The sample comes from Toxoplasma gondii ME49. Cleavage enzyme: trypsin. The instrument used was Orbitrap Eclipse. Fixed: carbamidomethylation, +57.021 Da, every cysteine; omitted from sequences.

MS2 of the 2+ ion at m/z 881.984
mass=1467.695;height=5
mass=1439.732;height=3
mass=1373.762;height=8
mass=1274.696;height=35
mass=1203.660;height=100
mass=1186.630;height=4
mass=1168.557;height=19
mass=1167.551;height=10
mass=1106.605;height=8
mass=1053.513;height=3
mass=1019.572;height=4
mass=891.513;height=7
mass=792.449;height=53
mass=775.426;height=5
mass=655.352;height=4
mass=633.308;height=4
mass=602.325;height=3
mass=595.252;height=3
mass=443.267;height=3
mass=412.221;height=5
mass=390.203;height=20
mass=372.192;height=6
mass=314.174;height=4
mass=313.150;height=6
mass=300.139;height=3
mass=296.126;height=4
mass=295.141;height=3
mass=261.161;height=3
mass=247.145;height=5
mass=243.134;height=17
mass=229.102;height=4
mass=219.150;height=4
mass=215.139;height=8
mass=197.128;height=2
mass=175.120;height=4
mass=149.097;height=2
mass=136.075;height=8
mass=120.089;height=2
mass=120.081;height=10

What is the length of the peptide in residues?
Peptide length = 17 residues.

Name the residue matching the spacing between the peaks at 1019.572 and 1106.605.
A gap of 87.033 fits serine (S), residue mass 87.032.

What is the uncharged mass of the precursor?
1761.953 Da, from (m/z − 1.00728) × 2.

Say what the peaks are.
175.120 y1
792.449 y8
891.513 y9
1019.572 y10
1106.605 y11
1203.660 y12
602.325 y12++
1274.696 y13
1373.762 y14
243.134 b2
390.203 b3
775.426 y8-NH3
1186.630 y12-NH3
372.192 b3-H2O
215.139 a2
197.128 int VP
219.150 int FV-CO
247.145 int FV
261.161 int LF
295.141 int PSQ-H2O
313.150 int PSQ
412.221 int PSQV
120.081 Imm-F

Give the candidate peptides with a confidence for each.
ELFVAPSQVPGAAAHLR (confidence 99%)

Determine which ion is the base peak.
m/z 1203.660 represents y12, namely the last 12 residues (PSQVPGAAAHLR), charge 1+.

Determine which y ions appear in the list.
y1, y8, y9, y10, y11, y12, y13 and y14.

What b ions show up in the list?
b2 and b3.

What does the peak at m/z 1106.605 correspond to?
It is y11 at m/z 1106.605: the last 11 residues (SQVPGAAAHLR), charge 1+.